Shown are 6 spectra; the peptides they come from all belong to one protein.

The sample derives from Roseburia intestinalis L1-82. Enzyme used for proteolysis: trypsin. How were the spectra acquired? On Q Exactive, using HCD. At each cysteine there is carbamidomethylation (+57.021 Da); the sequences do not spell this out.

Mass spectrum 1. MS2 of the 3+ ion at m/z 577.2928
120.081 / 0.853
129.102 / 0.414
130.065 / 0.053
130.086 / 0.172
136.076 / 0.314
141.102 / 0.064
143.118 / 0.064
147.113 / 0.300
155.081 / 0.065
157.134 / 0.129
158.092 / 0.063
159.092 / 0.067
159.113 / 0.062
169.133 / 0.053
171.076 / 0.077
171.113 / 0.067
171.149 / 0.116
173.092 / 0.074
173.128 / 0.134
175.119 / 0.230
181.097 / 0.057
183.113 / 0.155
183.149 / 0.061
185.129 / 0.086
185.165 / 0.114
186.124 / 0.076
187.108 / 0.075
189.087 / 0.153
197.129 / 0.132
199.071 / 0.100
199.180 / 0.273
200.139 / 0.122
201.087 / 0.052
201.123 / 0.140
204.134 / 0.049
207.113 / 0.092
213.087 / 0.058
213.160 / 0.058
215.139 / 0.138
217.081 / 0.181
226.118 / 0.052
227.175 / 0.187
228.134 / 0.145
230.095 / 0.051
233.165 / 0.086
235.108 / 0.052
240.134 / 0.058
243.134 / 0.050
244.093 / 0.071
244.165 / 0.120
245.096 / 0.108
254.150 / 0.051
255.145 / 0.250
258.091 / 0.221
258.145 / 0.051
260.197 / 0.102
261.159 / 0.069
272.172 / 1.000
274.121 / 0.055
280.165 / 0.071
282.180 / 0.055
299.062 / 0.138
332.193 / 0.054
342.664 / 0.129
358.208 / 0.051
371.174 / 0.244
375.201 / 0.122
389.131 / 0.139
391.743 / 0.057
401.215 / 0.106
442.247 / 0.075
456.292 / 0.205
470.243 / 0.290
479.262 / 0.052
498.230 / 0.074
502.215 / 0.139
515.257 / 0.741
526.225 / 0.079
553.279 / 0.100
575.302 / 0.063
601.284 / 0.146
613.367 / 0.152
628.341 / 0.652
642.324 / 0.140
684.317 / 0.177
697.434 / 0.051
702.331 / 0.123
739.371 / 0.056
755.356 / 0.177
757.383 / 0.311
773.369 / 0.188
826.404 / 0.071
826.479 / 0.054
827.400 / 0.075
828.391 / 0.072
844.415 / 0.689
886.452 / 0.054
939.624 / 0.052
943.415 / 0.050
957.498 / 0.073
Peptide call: MPCLVTALSELNEPR
Conf.: very strong, 99%
Peak labels: y(1) (175.12), y(2) (272.17), y(3) (401.22), y(4) (515.26), y(5) (628.34), y(6) (757.38), y(7) (844.42), y(8) (957.50), b(3) (389.13), b(4) (502.22), b(5) (601.28), b(6) (702.33), b(7) (773.37), b(8) (886.45), y(1)-NH3 (158.09), y(2)-NH3 (255.15), y(4)-NH3 (498.23), y(6)-H2O (739.37), y(7)-H2O (826.40), y(8)-H2O^2 (470.24), b(6)-H2O (684.32), b(7)-H2O (755.36), int(TA-H2O) (155.08), int(AL-CO) (157.13), int(TA) (173.09), int(VT-CO) (173.13), int(VT-H2O) (183.11), int(AL) (185.13), int(LV-CO) (185.17), int(SE-CO) (189.09), int(SE-H2O) (199.07), int(LN-CO) (200.14), int(VT) (201.12), int(LV) (213.16), int(EL-CO) (215.14), int(SE) (217.08), int(LN) (228.13), int(PC-CO) (230.10), int(EL) (243.13), int(NE) (244.09), int(PC) (258.09), int(CL) (274.12), int(PCL) (371.17), int(PCLVTA) (642.32), y(7)-H2O+i (827.40)

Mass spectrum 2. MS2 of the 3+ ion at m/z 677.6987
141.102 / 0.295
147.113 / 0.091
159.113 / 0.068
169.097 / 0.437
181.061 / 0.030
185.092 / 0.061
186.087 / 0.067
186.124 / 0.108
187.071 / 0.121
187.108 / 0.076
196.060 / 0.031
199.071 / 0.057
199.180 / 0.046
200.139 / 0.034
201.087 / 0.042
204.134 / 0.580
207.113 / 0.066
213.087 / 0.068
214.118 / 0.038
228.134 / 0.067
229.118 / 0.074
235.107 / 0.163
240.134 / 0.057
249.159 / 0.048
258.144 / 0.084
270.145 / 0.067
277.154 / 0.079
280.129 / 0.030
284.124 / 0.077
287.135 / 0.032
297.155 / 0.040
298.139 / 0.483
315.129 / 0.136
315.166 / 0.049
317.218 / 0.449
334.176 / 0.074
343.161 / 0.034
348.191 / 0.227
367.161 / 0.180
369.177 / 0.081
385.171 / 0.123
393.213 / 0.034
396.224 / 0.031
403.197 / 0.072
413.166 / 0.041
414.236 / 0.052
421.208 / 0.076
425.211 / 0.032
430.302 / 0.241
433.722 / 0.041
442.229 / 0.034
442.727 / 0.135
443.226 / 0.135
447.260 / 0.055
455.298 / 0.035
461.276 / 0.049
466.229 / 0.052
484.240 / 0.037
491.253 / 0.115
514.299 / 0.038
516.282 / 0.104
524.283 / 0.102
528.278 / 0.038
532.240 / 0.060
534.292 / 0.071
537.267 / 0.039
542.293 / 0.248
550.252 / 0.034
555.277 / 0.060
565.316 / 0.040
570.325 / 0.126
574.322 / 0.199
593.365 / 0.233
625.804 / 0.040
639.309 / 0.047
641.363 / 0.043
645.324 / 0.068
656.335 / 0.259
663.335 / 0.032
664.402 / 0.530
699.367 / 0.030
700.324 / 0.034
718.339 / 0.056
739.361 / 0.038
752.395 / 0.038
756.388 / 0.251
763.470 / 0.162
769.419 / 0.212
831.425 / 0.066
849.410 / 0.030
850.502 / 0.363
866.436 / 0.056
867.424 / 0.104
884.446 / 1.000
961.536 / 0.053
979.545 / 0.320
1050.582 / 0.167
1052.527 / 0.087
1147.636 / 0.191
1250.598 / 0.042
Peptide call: GAGEKVNLDPAESVAYLIGK
Conf.: very strong, 99%
Peak labels: y(1) (147.11), y(2) (204.13), y(3) (317.22), y(3)^2 (159.11), y(4) (430.30), y(5) (593.37), y(6) (664.40), y(7) (763.47), y(8) (850.50), y(9) (979.55), y(10) (1050.58), y(11) (1147.64), y(11)^2 (574.32), b(3) (186.09), b(4) (315.13), b(5) (443.23), b(6) (542.29), b(7) (656.34), b(8) (769.42), b(9) (884.45), b(9)^2 (442.73), b(10)^2 (491.25), b(11) (1052.53), y(2)-H2O (186.12), y(2)-NH3 (187.11), y(9)-H2O (961.54), y(11)-H2O^2 (565.32), b(5)-H2O (425.21), b(6)-H2O (524.28), b(7)-NH3 (639.31), b(8)-NH3 (752.40), b(9)-H2O (866.44), b(9)-NH3 (867.42), b(9)-H2O^2 (433.72), b(13)-H2O (1250.60), b(13)-H2O^2 (625.80), a(4) (287.14), a(6) (514.30), int(PA-CO) (141.10), int(PA) (169.10), int(DP-CO) (185.09), int(GE) (187.07), int(NL-CO) (200.14), int(AE) (201.09), int(AY-CO) (207.11), int(DP) (213.09), int(VN) (214.12), int(NL) (228.13), int(LD) (229.12), int(AY) (235.11), int(EK-H2O) (240.13), int(YL-CO) (249.16), int(EK) (258.14), int(YL) (277.15), int(PAE-H2O) (280.13), int(DPA) (284.12), int(GEK-H2O) (297.16), int(PAE) (298.14), int(GEK) (315.17), int(VAY) (334.18), int(NLD) (343.16), int(AYL) (348.19), int(PAES) (385.17), int(DPAE) (413.17), int(GEKV) (414.24), int(SVAY) (421.21), int(VNLD) (442.23), int(VAYL) (447.26), int(KVNL) (455.30), int(AYLI) (461.28), int(PAESV) (484.24), int(PAESVA) (555.28)

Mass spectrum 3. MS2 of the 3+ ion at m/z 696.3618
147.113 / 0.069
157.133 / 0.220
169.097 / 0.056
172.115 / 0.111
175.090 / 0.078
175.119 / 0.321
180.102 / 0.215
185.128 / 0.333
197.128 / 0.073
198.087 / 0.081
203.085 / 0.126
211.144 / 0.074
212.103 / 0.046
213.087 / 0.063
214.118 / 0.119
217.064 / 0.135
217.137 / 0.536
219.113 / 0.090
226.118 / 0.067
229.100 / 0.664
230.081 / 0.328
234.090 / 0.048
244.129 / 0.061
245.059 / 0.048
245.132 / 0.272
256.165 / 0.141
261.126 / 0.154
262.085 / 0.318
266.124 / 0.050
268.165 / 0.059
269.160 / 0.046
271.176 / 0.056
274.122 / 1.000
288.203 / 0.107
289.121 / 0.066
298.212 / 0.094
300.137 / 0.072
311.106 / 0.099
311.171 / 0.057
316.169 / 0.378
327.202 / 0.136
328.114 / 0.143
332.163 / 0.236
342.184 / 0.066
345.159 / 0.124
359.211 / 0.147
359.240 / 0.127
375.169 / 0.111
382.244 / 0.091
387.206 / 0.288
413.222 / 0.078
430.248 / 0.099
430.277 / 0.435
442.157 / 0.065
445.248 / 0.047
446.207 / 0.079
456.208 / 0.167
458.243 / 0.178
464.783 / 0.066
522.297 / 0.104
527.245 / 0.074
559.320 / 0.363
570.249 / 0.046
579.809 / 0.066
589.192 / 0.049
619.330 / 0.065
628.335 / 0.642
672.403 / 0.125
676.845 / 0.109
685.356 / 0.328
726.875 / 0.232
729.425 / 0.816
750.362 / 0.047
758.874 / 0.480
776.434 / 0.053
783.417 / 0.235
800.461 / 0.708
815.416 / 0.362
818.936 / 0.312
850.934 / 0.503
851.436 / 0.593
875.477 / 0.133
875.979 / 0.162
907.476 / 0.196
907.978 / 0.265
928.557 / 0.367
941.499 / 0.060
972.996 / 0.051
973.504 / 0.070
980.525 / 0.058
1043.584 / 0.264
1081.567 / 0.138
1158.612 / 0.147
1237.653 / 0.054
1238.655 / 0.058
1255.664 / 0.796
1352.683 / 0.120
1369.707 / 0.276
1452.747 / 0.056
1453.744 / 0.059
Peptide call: AAMLAIM[Oxidation]NPDDKAGLEAALR
Conf.: very strong, 99%
Peak labels: y(1) (175.12), y(2) (288.20), y(3) (359.24), y(4) (430.28), y(5) (559.32), y(6) (672.40), y(7) (729.43), y(8) (800.46), y(9) (928.56), y(9)^2 (464.78), y(10) (1043.58), y(10)^2 (522.30), y(11) (1158.61), y(11)^2 (579.81), y(12) (1255.66), y(12)^2 (628.34), y(13) (1369.71), y(13)^2 (685.36), y(14)^2 (758.87), y(15)^2 (815.42), y(16)^2 (850.93), y(17)^2 (907.48), y(18)^2 (973.00), b(3) (274.12), b(4) (387.21), b(5) (458.24), y(2)-NH3 (271.18), y(12)-H2O (1237.65), y(12)-H2O^2 (619.33), y(13)-NH3 (1352.68), y(13)-NH3^2 (676.85), y(14)-CH4SO (1452.75), y(14)-CH4SO^2 (726.88), y(14)-NH3^2 (750.36), y(15)-CH4SO^2 (783.42), y(16)-CH4SO^2 (818.94), y(17)-CH4SO^2 (875.48), a(4) (359.21), a(5) (430.25), int(LA-CO) (157.13), int(AM-CO) (175.09), int(LA) (185.13), int(AM) (203.09), int(NP) (212.10), int(PD) (213.09), int(ML-CO) (217.14), int(M[Oxidation]N-CO) (234.09), int(DK) (244.13), int(ML) (245.13), int(AAL) (256.17), int(IM[Oxidation]) (261.13), int(M[Oxidation]N) (262.09), int(LAI) (298.21), int(AML) (316.17), int(PDD) (328.11), int(AIM[Oxidation]) (332.16), int(IM[Oxidation]N) (375.17), int(NPDD) (442.16), int(LAIM[Oxidation]) (445.25), int(AIM[Oxidation]N) (446.21), int(PDDK) (456.21), int(PDDKA) (527.25), y(16)^2+i (851.44), y(17)-CH4SO^2+i (875.98), y(17)^2+i (907.98), y(18)^2+i (973.50), y(12)-H2O+i (1238.66), y(14)-CH4SO+i (1453.74)

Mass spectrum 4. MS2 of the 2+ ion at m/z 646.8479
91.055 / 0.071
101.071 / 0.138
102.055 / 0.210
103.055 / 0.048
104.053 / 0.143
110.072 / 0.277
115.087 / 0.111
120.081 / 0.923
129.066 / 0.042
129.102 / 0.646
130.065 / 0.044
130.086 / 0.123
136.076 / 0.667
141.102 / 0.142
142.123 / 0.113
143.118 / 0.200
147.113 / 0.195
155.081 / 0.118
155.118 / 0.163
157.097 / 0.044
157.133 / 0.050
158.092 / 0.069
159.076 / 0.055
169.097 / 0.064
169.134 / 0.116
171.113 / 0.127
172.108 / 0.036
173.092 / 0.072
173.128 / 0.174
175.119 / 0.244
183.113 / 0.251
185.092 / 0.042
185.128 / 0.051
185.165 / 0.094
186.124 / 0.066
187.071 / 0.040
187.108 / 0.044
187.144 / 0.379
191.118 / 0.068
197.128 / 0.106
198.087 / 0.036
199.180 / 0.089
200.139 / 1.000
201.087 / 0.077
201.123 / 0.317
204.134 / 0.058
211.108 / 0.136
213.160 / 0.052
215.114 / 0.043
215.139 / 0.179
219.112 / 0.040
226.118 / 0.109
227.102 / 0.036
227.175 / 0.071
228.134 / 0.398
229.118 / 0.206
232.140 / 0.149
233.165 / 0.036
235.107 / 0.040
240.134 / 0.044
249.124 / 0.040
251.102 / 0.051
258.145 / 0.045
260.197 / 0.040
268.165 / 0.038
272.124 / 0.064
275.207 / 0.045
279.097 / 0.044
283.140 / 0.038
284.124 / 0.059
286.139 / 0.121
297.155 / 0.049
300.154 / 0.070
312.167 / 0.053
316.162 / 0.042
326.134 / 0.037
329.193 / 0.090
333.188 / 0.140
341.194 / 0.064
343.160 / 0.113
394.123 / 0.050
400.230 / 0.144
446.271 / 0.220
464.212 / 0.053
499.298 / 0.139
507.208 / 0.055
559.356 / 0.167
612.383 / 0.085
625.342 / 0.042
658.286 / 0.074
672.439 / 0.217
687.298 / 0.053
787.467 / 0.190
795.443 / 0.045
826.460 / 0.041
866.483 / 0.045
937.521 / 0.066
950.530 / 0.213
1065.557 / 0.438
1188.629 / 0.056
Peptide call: NLDYDLIITGR
Conf.: very strong, 99%
Peak labels: y(1) (175.12), y(2) (232.14), y(3) (333.19), y(4) (446.27), y(5) (559.36), y(6) (672.44), y(7) (787.47), y(8) (950.53), y(9) (1065.56), b(2) (228.13), b(3) (343.16), y(1)-NH3 (158.09), y(2)-NH3 (215.11), y(3)-NH3 (316.16), b(2)-NH3 (211.11), b(3)-NH3 (326.13), a(2) (200.14), int(DYD) (394.12), int(LDYD) (507.21), imm(Y) (136.08)

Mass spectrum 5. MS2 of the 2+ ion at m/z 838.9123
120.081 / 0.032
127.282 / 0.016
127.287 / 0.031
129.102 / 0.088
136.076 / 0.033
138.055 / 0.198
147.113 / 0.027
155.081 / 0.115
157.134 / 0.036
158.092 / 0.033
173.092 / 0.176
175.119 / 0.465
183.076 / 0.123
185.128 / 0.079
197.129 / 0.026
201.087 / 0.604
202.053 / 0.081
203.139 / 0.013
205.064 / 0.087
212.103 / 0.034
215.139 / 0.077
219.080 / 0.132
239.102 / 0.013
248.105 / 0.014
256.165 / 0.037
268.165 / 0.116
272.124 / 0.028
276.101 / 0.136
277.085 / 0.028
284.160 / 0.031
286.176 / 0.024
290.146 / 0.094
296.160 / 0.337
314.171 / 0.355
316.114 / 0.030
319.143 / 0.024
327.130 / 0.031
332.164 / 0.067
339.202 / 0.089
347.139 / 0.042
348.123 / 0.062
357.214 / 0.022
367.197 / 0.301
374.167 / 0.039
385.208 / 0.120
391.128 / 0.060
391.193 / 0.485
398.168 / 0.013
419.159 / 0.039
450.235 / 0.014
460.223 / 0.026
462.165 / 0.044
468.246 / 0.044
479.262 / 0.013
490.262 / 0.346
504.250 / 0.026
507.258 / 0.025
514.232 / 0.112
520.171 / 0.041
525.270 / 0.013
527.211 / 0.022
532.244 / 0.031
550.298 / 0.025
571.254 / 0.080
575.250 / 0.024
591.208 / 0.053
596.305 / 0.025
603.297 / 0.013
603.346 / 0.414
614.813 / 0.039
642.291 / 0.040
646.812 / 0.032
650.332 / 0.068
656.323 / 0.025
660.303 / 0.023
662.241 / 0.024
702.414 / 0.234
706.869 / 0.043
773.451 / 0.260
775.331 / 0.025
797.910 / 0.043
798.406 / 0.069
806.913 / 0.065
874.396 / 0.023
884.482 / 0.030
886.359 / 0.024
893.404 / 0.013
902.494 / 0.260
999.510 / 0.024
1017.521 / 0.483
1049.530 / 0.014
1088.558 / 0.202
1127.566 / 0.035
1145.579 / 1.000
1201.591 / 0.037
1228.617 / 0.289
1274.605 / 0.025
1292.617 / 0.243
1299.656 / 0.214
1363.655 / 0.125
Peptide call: EALAM[Oxidation]GADEAVLVTDR
Conf.: very strong, 99%
Peak labels: y(1) (175.12), y(2) (290.15), y(3) (391.19), y(4) (490.26), y(5) (603.35), y(6) (702.41), y(7) (773.45), y(8) (902.49), y(9) (1017.52), y(10) (1088.56), y(11) (1145.58), y(12) (1292.62), y(12)^2 (646.81), y(13) (1363.66), b(2) (201.09), b(3) (314.17), b(4) (385.21), b(5) (532.24), b(7) (660.30), b(8) (775.33), y(1)-NH3 (158.09), y(3)-NH3 (374.17), y(8)-H2O (884.48), y(9)-H2O (999.51), y(11)-H2O (1127.57), y(12)-CH4SO (1228.62), y(12)-H2O (1274.61), y(12)-CH4SO^2 (614.81), y(13)-CH4SO (1299.66), b(2)-H2O (183.08), b(3)-H2O (296.16), b(4)-H2O (367.20), b(5)-CH4SO (468.25), b(5)-H2O (514.23), b(6)-CH4SO (525.27), b(6)-H2O (571.25), b(7)-CH4SO (596.31), b(7)-H2O (642.29), b(9)-H2O (886.36), a(2) (173.09), a(3) (286.18), a(4) (357.21), a(5) (504.25), precursor-CH4SO^2 (806.91), int(AL-CO) (157.13), int(AL) (185.13), int(M[Oxidation]G) (205.06), int(AM[Oxidation]) (219.08), int(ALA) (256.17), int(AM[Oxidation]G) (276.10), int(ADE) (316.11), int(LAM[Oxidation]) (332.16), int(AM[Oxidation]GA) (347.14), int(M[Oxidation]GAD) (391.13)

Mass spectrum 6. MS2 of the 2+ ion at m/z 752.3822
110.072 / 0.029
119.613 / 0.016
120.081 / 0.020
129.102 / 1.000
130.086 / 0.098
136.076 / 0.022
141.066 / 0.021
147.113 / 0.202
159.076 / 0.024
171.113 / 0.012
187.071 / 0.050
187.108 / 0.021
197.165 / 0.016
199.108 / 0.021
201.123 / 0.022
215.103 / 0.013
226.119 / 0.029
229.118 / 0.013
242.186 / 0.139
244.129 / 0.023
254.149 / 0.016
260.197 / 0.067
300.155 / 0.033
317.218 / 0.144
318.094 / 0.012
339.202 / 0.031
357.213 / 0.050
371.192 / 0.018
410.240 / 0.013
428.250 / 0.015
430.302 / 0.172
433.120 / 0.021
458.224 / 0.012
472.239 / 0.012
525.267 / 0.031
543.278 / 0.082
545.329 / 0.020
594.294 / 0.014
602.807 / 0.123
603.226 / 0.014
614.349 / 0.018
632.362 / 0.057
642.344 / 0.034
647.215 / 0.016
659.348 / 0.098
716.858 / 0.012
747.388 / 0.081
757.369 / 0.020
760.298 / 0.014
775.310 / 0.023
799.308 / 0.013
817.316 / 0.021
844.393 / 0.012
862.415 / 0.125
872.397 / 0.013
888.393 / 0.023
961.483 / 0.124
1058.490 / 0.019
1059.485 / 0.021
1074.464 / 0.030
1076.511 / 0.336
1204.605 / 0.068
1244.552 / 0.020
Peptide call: ADLKDVDDSDLGLK
Conf.: very strong, 99%
Peak labels: y(1) (147.11), y(2) (260.20), y(3) (317.22), y(4) (430.30), y(5) (545.33), y(6) (632.36), y(7) (747.39), y(8) (862.42), y(9) (961.48), y(10) (1076.51), y(11) (1204.61), y(11)^2 (602.81), y(12)^2 (659.35), y(13)^2 (716.86), b(2) (187.07), b(3) (300.16), b(4) (428.25), b(5) (543.28), b(6) (642.34), b(7) (757.37), b(8) (872.40), b(10) (1074.46), b(12) (1244.55), y(1)-H2O (129.10), y(1)-NH3 (130.09), y(2)-H2O (242.19), y(6)-H2O (614.35), y(9)-H2O^2 (472.24), y(10)-H2O (1058.49), y(10)-NH3 (1059.49), y(11)-NH3^2 (594.29), b(4)-H2O (410.24), b(5)-H2O (525.27), a(2) (159.08), int(LG) (171.11), int(DV-CO) (187.11), int(DL-CO) (201.12), int(DV) (215.10), int(DL) (229.12), int(KD) (244.13), int(DDS) (318.09), int(DLK) (357.21), int(DDSD) (433.12), int(KDVD) (458.22)

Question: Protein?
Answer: Electron transfer flavoprotein small subunit (carD, C7G574).

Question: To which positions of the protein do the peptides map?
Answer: AAMLAIMNPDDKAGLEAALR (28-47), EALAMGADEAVLVTDR (72-87), NLDYDLIITGR (107-117), MPCLVTALSELNEPR (170-184), ADLKDVDDSDLGLK (205-218), GAGEKVNLDPAESVAYLIGK (234-253).

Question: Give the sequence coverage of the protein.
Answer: The covered part amounts to 96 of 260 residues (37%).